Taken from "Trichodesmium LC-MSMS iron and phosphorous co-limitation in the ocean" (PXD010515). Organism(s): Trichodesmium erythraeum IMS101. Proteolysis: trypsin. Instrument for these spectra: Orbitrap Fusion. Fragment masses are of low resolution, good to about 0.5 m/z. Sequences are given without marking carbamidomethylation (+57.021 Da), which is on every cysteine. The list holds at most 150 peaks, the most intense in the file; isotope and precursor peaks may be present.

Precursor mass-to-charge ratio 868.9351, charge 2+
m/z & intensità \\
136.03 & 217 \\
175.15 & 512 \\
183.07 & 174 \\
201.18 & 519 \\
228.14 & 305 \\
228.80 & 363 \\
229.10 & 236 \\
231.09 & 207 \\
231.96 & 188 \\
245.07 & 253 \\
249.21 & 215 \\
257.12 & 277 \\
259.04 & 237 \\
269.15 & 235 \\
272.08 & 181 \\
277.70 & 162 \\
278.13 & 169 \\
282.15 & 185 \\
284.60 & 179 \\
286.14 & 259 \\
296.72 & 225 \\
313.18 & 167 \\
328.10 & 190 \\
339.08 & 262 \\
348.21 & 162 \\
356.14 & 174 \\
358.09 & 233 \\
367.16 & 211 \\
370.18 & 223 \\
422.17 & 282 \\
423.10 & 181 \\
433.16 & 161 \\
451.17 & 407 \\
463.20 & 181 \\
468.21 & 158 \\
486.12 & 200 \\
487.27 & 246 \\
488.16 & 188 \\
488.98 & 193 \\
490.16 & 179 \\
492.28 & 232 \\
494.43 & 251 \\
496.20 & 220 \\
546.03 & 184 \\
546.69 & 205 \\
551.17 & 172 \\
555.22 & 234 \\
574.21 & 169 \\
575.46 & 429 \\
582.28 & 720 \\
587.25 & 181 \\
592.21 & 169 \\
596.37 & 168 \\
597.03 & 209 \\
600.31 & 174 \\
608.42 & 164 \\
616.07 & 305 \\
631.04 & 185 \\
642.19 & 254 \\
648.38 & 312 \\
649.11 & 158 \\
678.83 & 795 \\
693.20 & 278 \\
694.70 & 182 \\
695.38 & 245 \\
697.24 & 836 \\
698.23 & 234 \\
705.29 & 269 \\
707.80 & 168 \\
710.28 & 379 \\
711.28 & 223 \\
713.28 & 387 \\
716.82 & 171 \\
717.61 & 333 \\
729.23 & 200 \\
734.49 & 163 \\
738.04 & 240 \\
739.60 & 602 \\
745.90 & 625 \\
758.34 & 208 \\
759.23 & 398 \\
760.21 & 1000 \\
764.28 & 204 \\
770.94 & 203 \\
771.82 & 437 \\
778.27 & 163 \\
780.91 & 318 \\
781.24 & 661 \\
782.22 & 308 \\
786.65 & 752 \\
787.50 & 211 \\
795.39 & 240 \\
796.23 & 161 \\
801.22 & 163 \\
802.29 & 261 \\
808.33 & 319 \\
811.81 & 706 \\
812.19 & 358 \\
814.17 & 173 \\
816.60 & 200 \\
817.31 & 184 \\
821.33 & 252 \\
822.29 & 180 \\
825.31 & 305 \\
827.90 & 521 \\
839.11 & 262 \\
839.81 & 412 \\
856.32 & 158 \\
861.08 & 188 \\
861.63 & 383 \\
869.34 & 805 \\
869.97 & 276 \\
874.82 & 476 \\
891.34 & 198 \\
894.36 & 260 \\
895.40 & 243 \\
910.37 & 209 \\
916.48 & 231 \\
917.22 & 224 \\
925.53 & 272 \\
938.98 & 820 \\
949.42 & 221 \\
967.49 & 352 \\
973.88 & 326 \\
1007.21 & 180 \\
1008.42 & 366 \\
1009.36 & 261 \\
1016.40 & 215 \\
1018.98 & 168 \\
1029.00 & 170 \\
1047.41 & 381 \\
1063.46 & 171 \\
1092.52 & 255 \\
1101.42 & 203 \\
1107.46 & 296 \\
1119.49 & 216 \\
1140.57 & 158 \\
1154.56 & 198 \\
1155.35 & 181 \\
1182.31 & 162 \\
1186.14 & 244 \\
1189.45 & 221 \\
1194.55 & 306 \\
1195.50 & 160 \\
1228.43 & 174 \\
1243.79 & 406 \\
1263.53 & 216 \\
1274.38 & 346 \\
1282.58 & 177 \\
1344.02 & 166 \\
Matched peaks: 582.28 = y4, 781.24 = y6, 201.18 = a2, 710.28 = y5, 1008.42 = y8, 782.22 = y6 iso1, 1194.55 = y10, 1107.46 = y9, 422.17 = y3, 257.12 = y2-H2O, 1009.36 = y8 iso1, 894.36 = y7, 729.23 = b7, 1195.50 = y10 iso1
Sequences that fit:
- EVINSSVNIAQCFQK, almost certain
PTMs: only the fixed ones
Formula: C74H121N21O25S
Calculated mass: 1735.8563 Da
Share of listed intensity explained: 12%
Bond coverage: 8 of 14
Organism: Trichodesmium erythraeum
Precursor neutral mass: 1735.856 Da
Order taken from the database: E1-S5, F13-K15